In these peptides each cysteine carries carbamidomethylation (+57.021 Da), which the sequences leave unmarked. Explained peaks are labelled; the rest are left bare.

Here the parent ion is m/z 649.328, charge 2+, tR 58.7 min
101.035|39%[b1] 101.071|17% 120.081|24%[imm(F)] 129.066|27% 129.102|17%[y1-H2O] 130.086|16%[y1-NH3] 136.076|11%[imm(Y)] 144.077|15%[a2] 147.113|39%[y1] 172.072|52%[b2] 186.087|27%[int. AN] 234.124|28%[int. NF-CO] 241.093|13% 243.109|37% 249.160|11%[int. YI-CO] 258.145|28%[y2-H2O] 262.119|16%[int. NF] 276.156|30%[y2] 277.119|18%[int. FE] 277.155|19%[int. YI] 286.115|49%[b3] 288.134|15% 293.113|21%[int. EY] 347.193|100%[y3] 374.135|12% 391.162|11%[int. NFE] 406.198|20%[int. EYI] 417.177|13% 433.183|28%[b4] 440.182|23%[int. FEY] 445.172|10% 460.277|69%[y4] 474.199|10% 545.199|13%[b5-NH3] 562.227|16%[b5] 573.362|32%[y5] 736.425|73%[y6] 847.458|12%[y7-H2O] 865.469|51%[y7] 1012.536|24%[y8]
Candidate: (+43.01)-GANFEYIIAEK, secure
Cleavages seen: 10 of 10
Protein's organism: Homo sapiens

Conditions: The sample originates from Homo sapiens. Recorded for this sample: clinical group: histologically normal; time: adult; material: kidney; extract: basic reversed-phase peptide fractionation; method: basic reversed-phase fractionation, LTQ Orbitrap Velos; fraction: 05. Fragmented by HCD.